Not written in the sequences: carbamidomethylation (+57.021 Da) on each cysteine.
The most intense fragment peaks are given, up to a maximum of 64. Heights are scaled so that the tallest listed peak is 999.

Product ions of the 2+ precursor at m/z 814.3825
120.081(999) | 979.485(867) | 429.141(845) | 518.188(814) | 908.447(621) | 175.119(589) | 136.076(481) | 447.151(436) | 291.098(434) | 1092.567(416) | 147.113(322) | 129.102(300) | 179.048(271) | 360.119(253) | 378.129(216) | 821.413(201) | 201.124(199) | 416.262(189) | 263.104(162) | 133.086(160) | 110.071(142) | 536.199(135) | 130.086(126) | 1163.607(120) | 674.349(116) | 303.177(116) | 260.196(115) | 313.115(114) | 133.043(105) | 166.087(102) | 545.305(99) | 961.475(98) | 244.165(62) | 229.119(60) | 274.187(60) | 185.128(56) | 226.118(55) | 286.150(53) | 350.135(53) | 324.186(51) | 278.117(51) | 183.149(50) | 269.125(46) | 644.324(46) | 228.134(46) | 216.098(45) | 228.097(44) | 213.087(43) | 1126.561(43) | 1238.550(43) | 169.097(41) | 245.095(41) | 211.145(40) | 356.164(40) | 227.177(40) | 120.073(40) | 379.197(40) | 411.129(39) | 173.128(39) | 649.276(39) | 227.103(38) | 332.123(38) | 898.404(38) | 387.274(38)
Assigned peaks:
| m/z | ion |
|---|---|
| 175.119 | y1 |
| 303.177 | y2 |
| 416.262 | y3 |
| 545.305 | y4 |
| 674.349 | y5 |
| 821.413 | y6 |
| 908.447 | y7 |
| 979.485 | y8 |
| 1092.567 | y9 |
| 1163.607 | y10 |
| 291.098 | b2 |
| 378.129 | b3 |
| 536.199 | b5 |
| 286.150 | y2-NH3 |
| 961.475 | y8-H2O |
| 360.119 | b3-H2O |
| 447.151 | b4-H2O |
| 518.188 | b5-H2O |
| 263.104 | a2 |
| 350.135 | a3 |
| 185.128 | int AL |
| 120.081 | F immonium |
Best candidate: [Formyl]-DFSSALASFEELQR (moderate); alternatively DFS[Formyl]SALASFEELQR (very low)
Taxon: Spodoptera frugiperda

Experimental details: Species listed for the study: Spodoptera frugiperda and Trichoplusia ni. Proteolytic enzyme: trypsin. Fragments with a clear isotope pattern were recalculated as singly charged ions.